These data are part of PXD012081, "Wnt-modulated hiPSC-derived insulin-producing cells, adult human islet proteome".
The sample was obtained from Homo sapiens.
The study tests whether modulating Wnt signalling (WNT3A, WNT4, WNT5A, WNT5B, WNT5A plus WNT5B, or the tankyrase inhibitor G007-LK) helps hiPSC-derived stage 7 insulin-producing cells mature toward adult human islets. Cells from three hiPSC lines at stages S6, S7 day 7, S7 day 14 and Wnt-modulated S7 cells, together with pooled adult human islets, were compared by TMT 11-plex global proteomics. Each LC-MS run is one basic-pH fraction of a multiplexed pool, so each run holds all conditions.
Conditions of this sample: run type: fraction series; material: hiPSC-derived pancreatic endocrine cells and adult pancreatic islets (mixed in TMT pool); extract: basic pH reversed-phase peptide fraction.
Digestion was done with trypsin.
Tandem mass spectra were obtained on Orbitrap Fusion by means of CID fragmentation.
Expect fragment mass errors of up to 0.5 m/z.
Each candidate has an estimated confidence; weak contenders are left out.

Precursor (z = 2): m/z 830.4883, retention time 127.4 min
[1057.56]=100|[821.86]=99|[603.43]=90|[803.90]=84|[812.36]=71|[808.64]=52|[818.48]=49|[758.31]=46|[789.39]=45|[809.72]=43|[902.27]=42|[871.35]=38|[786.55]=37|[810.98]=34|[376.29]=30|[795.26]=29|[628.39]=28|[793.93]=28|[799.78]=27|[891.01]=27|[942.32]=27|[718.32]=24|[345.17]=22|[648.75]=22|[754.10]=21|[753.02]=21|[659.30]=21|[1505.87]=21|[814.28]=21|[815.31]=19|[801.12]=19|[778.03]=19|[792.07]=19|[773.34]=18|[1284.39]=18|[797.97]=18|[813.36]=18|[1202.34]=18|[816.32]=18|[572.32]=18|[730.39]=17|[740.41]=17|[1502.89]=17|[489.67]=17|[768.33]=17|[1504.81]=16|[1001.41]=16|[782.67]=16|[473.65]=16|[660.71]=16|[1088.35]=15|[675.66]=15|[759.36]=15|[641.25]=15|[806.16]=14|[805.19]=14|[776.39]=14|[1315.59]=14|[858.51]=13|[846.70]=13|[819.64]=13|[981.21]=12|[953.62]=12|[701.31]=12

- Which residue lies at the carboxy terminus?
  Residue: lysine (K).

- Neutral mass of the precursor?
  In daltons, 1658.962, from (m/z − 1.00728) × 2.

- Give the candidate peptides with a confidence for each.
    [TMT6plex]-DLNSVLADNLK[TMT6plex] [99%]

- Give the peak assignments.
  b_1 345.17
y_1 376.29
b_3 572.32
y_3 603.43
b_4-H2O 641.25
b_4 659.30
y_4-NH3 701.31
y_4 718.32
b_5-H2O 740.41
b_5 758.31
b_5 isotope 759.36
y_5 789.39
precursor-H2O 2+ 821.86
b_6 871.35
y_6 902.27
b_7 942.32
y_7 1001.41
b_8 1057.56
y_8 1088.35
y_10 1315.59

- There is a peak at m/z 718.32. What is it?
  The ion y_4 accounts for m/z 718.32: the last 4 residues (DNLK), charge 1+.